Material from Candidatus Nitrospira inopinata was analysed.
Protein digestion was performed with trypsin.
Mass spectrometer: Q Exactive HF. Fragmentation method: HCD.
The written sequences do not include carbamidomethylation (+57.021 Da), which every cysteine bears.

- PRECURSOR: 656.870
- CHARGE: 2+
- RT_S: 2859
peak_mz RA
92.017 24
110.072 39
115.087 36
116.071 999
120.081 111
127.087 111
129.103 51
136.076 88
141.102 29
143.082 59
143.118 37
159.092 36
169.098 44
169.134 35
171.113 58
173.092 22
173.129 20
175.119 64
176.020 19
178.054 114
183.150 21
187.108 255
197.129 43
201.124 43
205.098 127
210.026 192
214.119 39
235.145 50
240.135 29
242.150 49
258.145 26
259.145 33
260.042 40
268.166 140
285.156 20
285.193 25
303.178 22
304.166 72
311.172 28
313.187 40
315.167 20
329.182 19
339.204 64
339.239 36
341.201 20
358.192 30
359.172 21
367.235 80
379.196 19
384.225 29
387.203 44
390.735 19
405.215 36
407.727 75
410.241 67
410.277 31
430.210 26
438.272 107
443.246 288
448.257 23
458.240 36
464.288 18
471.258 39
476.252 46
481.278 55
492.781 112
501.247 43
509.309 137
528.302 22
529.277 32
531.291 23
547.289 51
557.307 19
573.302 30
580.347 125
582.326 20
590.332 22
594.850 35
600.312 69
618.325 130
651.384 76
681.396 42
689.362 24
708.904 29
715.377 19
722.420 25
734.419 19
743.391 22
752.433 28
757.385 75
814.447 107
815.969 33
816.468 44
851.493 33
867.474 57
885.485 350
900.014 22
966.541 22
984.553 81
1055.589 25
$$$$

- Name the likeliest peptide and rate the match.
  - FGVTAAAPVAVAAAP: 99%

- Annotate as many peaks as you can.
  * 116.07 = y1
* 187.11 = y2
* 258.15 = y3
* 329.18 = y4
* 205.10 = b2
* 304.17 = b3
* 405.22 = b4
* 476.25 = b5
* 547.29 = b6
* 618.33 = b7
* 715.38 = b8
* 814.45 = b9
* 885.49 = b10
* 984.55 = b11
* 1055.59 = b12
* 169.10 = y2-H2O
* 240.14 = y3-H2O
* 311.17 = y4-H2O
* 387.20 = b4-H2O
* 458.24 = b5-H2O
* 529.28 = b6-H2O
* 600.31 = b7-H2O
* 867.47 = b10-H2O
* 966.54 = b11-H2O
* 448.26 = a5
* 590.33 = a7
* 115.09 = internal AA-CO
* 143.08 = internal AA
* 143.12 = internal VA-CO
* 169.13 = internal PV-CO
* 171.11 = internal VA
* 173.09 = internal TA
* 173.13 = internal VT-CO
* 197.13 = internal PV
* 201.12 = internal VT
* 214.12 = internal AAA
* 242.15 = internal AVA
* 268.17 = internal APV
* 313.19 = internal AVAA
* 315.17 = internal TAAA
* 339.20 = internal AAPV
* 367.24 = internal PVAV
* 438.27 = internal PVAVA
* 509.31 = internal PVAVAA
* 120.08 = imm F